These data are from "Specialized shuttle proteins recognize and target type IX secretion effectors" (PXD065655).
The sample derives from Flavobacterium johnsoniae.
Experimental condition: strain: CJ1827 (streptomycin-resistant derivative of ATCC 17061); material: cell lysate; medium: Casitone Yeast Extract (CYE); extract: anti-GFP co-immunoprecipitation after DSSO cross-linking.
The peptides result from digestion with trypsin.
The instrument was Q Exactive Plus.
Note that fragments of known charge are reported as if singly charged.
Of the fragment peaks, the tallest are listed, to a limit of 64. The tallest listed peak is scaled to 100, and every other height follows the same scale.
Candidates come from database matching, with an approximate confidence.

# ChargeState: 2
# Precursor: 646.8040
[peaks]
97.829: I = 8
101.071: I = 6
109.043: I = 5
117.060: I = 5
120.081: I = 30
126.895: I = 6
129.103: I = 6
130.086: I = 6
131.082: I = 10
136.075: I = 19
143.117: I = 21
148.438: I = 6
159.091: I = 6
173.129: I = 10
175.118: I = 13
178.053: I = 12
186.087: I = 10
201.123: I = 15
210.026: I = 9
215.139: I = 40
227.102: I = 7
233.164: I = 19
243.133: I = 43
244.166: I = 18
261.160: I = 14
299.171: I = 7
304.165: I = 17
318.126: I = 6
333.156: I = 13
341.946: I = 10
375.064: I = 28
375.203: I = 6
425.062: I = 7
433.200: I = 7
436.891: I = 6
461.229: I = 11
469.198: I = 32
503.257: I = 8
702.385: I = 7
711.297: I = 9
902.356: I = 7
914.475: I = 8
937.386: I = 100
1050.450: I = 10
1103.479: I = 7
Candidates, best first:
1) EILPEYDEER (99%)
Mods: none
Formula: C56H85N13O22
Error: +0.2 ppm
Intensity explained: 44%
Neutral mass: 1291.593 Da
Fragment ions: y1 (175.118), y2 (304.165), y3 (433.200), y5 (711.297), y7 (937.386), y7++ (469.198), b2 (243.133), a2 (215.139), internal-PE (227.102), imm(Y) (136.075)